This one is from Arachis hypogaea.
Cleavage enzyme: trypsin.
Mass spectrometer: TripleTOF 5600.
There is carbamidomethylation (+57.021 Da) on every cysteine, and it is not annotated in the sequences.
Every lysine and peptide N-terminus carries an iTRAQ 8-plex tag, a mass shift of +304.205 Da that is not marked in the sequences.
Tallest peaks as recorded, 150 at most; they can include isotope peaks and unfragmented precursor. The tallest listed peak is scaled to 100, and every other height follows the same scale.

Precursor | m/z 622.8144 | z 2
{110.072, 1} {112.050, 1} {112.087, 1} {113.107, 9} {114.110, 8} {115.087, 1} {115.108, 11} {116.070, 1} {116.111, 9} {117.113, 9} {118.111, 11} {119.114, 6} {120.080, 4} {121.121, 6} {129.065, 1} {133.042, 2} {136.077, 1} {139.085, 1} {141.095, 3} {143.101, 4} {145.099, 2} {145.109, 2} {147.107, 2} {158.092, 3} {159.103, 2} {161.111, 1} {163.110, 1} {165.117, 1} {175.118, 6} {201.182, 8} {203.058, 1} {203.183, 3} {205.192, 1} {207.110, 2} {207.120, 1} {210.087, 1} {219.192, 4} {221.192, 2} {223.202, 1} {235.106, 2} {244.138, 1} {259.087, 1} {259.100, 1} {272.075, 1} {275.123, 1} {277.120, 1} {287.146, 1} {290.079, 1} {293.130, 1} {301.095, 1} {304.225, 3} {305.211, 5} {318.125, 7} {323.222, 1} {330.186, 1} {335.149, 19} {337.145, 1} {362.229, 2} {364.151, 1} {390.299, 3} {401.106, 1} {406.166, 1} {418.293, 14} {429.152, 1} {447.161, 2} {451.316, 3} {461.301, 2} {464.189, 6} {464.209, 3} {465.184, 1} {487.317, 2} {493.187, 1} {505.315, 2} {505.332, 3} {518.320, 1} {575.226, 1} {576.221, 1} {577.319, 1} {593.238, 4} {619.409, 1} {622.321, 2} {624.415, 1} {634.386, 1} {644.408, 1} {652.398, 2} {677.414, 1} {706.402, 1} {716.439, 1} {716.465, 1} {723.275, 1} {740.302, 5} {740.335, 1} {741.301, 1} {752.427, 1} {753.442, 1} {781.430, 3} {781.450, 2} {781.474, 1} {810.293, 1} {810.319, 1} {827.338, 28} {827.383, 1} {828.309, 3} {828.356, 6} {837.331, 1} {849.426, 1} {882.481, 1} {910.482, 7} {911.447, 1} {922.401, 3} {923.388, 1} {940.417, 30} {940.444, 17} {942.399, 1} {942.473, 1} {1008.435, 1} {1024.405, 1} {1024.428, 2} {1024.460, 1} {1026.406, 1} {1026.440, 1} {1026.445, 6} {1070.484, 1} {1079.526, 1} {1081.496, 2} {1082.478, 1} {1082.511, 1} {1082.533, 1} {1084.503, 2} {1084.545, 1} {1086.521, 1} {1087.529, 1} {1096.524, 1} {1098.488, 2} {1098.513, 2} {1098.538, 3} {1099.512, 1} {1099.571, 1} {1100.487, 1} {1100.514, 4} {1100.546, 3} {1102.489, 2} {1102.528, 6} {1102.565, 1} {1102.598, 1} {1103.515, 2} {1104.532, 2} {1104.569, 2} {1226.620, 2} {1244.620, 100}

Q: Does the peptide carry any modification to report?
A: No modifications to list.

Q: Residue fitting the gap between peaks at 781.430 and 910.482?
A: The gap amounts to 129.052; the matching residue is glutamate (E) at residue mass 129.043.

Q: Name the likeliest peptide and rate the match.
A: ISFEECR
Reliability: confident, 99%

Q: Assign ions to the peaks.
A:
* 1244.620 = prec
* 827.338 = y6
* 335.149 = y2
* 418.293 = b1
* 118.111 = reporter ion
* 115.108 = reporter ion
* 117.113 = reporter ion
* 116.111 = reporter ion
* 113.107 = reporter ion
* 114.110 = reporter ion
* 910.482 = b5
* 318.125 = y2-NH3
* 121.121 = reporter ion
* 119.114 = reporter ion
* 175.118 = y1
* 464.189 = y3
* 305.211 = whole tag
* 740.302 = y5
* 593.238 = y4
* 158.092 = y1-NH3
* 390.299 = a1
* 505.332 = b2
* 781.430 = b4
* 487.317 = b2-H2O
* 133.042 = imm. C(cam)
* 447.161 = y3-NH3
* 652.398 = b3
* 364.151 = int. SFE
* 634.386 = b3-H2O
* 112.087 = imm. R-NH3
* 882.481 = a5
* 753.442 = a4
* 723.275 = y5-NH3
* 741.301 = y5 isotope
* 575.226 = y4-H2O
* 810.319 = y6-NH3

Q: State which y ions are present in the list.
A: y1, y2, y3, y4, y5 and y6.

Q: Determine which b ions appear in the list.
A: b1, b2, b3, b4 and b5.

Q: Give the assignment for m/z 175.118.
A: For m/z 175.118, the assignment is y1: the last residue (R), charge 1+.